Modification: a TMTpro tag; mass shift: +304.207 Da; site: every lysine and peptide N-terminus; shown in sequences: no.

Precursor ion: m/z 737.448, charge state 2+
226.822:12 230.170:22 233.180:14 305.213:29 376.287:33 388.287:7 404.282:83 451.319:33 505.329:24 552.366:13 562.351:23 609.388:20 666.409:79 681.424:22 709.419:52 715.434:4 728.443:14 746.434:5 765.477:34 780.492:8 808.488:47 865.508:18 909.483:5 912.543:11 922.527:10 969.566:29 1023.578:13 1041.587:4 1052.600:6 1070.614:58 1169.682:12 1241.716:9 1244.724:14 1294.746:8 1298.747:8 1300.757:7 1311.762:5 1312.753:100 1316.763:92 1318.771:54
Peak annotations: 451.319 (y1); 552.366 (y2); 609.388 (y3); 666.409 (y4); 765.477 (y5); 912.543 (y6); 969.566 (y7); 1070.614 (y8); 404.282 (b1); 505.329 (b2); 562.351 (b3); 709.419 (b4); 808.488 (b5); 865.508 (b6); 922.527 (b7); 1023.578 (b8); 1052.600 (y8-H2O); 376.287 (a1); 681.424 (a4); 780.492 (a5); 728.443 (p-H2O++); 305.213 (whole tag)
Sequences that fit:
1. VTGFVGGTK: very high
Elemental formula: C55[13C]14H114N12[15N]4O18 | Calculated mass: 1472.8848 Da | From protein: Transcription termination/antitermination protein NusG (nusG, Q6MJ02) | Protein positions: 85-93 | Organism: Bdellovibrio bacteriovorus | Residues whose order the peaks leave open: none

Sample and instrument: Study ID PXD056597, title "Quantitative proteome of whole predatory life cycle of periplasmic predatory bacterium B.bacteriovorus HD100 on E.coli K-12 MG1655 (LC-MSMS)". Organism: Bdellovibrio bacteriovorus HD100. Experimental condition: strain: HD100 and K-12 MG1655; material: cell pellet; genotype: wild type; medium: Ca/HEPES buffer. Peptides were generated by digestion with trypsin. Spectra from Orbitrap Fusion Lumos.